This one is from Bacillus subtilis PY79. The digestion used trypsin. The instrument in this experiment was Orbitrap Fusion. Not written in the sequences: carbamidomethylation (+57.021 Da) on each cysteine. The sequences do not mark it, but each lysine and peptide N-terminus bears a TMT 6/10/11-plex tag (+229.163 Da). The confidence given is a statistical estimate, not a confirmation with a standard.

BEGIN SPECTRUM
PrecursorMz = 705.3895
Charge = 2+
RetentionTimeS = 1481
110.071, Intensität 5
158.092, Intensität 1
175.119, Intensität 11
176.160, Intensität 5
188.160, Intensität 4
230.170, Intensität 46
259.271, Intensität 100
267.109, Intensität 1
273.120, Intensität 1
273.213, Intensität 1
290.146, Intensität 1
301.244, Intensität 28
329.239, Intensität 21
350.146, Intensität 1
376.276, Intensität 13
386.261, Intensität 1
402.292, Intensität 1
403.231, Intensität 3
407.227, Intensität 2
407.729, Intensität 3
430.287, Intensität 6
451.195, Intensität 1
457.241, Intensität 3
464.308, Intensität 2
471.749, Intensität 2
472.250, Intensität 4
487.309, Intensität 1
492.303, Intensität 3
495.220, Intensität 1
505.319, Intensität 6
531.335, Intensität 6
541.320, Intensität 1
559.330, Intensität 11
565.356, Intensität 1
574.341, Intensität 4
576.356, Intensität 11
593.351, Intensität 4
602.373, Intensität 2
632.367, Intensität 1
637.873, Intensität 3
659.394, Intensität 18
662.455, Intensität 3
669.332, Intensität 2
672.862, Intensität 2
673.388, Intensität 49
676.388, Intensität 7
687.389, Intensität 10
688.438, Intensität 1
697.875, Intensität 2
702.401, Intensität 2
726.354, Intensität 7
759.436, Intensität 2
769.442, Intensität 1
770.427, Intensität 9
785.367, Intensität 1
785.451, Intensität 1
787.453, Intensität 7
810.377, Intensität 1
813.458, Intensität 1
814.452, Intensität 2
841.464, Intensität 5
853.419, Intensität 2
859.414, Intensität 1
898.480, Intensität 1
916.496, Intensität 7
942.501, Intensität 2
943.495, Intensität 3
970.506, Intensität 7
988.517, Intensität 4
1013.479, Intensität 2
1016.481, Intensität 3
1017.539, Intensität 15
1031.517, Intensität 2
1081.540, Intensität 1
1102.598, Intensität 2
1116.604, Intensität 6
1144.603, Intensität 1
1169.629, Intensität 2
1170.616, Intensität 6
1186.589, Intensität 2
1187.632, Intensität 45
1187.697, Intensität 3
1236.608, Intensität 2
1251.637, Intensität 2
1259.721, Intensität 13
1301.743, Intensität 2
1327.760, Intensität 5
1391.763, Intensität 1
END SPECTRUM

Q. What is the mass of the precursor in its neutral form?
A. 1408.764 Da, calculated as (m/z − 1.00728) × 2.

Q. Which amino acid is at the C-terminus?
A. Lysine (K)

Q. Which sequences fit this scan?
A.
  VTEQM[Oxidation]AEK	0.99

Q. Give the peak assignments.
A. whole tag = 230.17, a1 = 301.24, b1 = 329.24, y1 = 376.28, a2 = 402.29, b2 = 430.29, y2-H2O = 487.31, y2 = 505.32, a3 = 531.34, b3-H2O = 541.32, b3 = 559.33, y3 = 576.36, a4 = 659.39, parent-CH4SO(2+) = 673.39, b4 = 687.39, b5-CH4SO = 770.43, y5-CH4SO = 787.45, b6-CH4SO = 841.46, y6-CH4SO = 916.50, b7-CH4SO = 970.51, y7-CH4SO = 1017.54, y7 = 1081.54

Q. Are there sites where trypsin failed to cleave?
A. The peptide contains none.

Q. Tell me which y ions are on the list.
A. y1, y2, y3 and y7.